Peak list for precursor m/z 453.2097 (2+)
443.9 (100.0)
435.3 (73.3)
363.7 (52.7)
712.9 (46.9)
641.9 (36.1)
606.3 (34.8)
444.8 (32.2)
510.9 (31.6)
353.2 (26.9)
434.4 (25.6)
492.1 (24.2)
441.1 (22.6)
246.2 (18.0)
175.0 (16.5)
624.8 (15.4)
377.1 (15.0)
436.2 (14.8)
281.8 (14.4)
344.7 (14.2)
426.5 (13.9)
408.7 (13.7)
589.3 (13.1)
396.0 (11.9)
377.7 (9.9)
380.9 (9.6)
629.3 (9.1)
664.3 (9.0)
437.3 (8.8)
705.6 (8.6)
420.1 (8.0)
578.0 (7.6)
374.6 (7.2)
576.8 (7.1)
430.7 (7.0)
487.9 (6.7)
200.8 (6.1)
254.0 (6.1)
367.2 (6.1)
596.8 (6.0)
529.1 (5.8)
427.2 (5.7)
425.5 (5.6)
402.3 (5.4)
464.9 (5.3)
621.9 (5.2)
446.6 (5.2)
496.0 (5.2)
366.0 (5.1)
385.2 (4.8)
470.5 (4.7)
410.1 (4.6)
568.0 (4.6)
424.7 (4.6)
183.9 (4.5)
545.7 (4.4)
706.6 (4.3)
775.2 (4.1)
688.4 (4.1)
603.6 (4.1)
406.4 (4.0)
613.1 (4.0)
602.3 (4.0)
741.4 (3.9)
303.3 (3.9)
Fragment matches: y1 = 175.0, y2 = 246.2, y3 = 377.1, y4 = 492.1, y5 = 606.3, y6++ = 353.2, b5 = 529.1, precursor-H2O++ = 443.9
Candidates, best first:
1. EAVNDMAR (confidence 0.99)
Modified residues: none; Formula: C35H60N12O14S; Error: -2.7 ppm; Intensity explained: 27%; Bond coverage: 6 of 7; Source protein: 2-amino-3,7-dideoxy-D-threo-hept-6-ulosonate synthase (Defa_23900, A0ABQ0EAZ3); Observed mass: 904.405 Da

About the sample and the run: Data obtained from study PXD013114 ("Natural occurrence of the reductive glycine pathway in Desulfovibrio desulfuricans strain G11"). Taxon: Desulfovibrio falkowii. Tests whether Desulfovibrio desulfuricans strain G11 fixes CO2 through the reductive glycine pathway. Label-free proteomes of cells grown autotrophically (H2/CO2/sulphate) were compared with cells grown heterotrophically with added acetate (acetate/H2/CO2/sulphate), in biological replicates; only two heterotrophic runs are in this set. Cell pellets sonicated; 10 µg protein on C18 Empore stage-tip, DTT reduction, alkylation, on-tip trypsin digestion; nanoLC (Magic C18AQ) with LTQ-Orbitrap XL, label-free. Sample details: strain: G11 (DSM 7057); material: cells; medium: heterotrophic (acetate/H2/CO2/sulphate); time: late exponential phase. Protein cleavage by trypsin. Peptide fragmentation: CID. Fragment masses are of low resolution, good to about 0.5 m/z.